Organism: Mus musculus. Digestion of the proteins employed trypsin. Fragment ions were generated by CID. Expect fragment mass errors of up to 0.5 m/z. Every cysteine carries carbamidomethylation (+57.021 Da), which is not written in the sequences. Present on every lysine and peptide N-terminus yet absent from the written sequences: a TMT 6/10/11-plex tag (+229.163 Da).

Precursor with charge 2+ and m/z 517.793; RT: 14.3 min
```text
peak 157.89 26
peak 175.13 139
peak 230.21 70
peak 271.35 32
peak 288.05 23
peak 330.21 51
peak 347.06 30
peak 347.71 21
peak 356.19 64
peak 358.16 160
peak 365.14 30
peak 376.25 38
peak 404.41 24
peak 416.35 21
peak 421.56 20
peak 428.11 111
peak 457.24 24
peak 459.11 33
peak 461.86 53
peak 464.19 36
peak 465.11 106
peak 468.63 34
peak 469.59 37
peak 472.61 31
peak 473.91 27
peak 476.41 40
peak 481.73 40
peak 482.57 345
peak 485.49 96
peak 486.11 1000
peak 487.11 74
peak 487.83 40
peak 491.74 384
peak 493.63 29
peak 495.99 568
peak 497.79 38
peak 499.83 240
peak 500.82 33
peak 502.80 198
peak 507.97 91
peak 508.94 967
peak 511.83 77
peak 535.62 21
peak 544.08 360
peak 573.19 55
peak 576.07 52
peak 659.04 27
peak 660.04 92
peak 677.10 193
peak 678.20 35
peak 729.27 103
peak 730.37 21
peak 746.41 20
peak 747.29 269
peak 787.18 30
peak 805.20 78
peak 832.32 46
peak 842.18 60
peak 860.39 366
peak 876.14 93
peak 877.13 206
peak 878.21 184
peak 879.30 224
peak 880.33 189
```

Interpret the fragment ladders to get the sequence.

From precursor m/z 517.793 and charge 2+, the neutral mass comes to 1033.571 Da.

From a start of water plus a proton (19.018), the y ions read from the C-terminal end:
y1 175.13: +156.11 = R
y2 288.05: +112.92 = L/I
y ion 677.10: +389.05 = an open gap
Going from the last y ion to the whole peptide (MH+): 357.48 = Q with the terminal +229.16

b fragments, read from the N-terminus, starting with one proton (1.007):
b1 358.16: +357.15 = Q with the terminal +229.16
b2 459.11: +100.95 = T
b3 573.19: +114.08 = N
b5 747.29: +174.10 = possibly S + S
b6 860.39: +113.10 = L/I
Mass difference, last b ion to MH+ minus H2O: 156.18 = R

Sequence with mass gaps: QTN(174.10 Da)LR. L stands for leucine or isoleucine, which have the same mass.

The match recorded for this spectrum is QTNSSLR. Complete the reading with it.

The gap of 174.10 is SS, calculated 174.064.
The whole peptide comes to 1033.572 Da, against 1033.571 measured.

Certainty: 90%
Alternative assignments: QSNSTLR [5%]
Interpreted peaks (first sequence):
m/z 175.13: y1
m/z 288.05: y2
m/z 358.16: b1
m/z 459.11: b2
m/z 508.94: prec-H2O++
m/z 573.19: b3
m/z 677.10: y6
m/z 678.20: y6 isotope
m/z 729.27: b5-H2O
m/z 747.29: b5
m/z 860.39: b6